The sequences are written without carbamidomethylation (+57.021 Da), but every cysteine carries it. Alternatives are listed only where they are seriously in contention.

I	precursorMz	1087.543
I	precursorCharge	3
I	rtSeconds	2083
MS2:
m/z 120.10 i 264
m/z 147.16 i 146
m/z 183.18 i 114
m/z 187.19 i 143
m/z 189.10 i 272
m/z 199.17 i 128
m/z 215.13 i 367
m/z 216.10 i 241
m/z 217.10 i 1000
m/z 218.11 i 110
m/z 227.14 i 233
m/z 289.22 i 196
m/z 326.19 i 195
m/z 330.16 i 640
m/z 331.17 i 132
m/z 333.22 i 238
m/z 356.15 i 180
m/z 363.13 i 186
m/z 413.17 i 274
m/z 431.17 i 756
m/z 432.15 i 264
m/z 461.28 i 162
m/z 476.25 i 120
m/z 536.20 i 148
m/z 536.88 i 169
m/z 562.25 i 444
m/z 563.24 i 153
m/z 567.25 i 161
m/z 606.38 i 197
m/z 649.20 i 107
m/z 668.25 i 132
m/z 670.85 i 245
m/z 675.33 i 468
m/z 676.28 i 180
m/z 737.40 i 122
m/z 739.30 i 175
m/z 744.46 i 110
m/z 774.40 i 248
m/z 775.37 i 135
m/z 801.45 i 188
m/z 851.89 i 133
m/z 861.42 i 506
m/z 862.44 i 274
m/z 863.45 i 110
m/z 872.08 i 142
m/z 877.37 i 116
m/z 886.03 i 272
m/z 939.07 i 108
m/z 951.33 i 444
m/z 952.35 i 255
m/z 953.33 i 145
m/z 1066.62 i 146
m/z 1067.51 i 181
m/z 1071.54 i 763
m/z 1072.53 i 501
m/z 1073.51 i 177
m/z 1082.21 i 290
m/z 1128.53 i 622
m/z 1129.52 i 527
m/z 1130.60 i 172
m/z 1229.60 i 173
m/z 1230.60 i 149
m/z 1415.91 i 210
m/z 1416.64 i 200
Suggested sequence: SELTPEELARQEEEEFNTGPLSVLTQSVK
Assignment confidence: 0.99
Mods: none; Formula: C140H226N36O53; Explained intensity: 61%; Bonds covered: 14 of 28; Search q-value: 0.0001; Source protein: Probable small nuclear ribonucleoprotein Sm D2 (SmD2, Q9VI10); Taxon: Drosophila melanogaster; Precursor neutral mass: 3259.607 Da; Residues the ladder does not order: S1-E2, P5-E15, F16-N17, P20-L21, S27-V28
Assigned peaks: y1 +K at 147.16, y3 +SV at 333.22, y4 +Q at 461.28, y5 +T at 562.25, y6 +L at 675.33, y7 +V at 774.40, y8 +S at 861.42, y10 +PL at 1071.54, y11 +G at 1128.53, y12 +T at 1229.60, y25^2+ at 1415.91, b2 +SE at 217.10, b3 +L at 330.16, b4 +T at 431.17, b15^2+ at 886.03, y15-H2O^2+ at 801.45, b4-H2O at 413.17, a2 at 189.10, b15-NH3^2+ or b15-H2O^2+ at 877.37, F immonium at 120.10, b4 13C at 432.15, y5 13C at 563.24, y6 13C at 676.28, y7 13C at 775.37, y8 13C at 862.44, y10 13C at 1072.53, y11 13C at 1129.52, y12 13C at 1230.60

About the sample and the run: The study's record names Drosophila melanogaster and Homo sapiens. Enzyme used for proteolysis: trypsin. The instrument used was Orbitrap Fusion. Expect fragment mass errors of up to 0.5 m/z.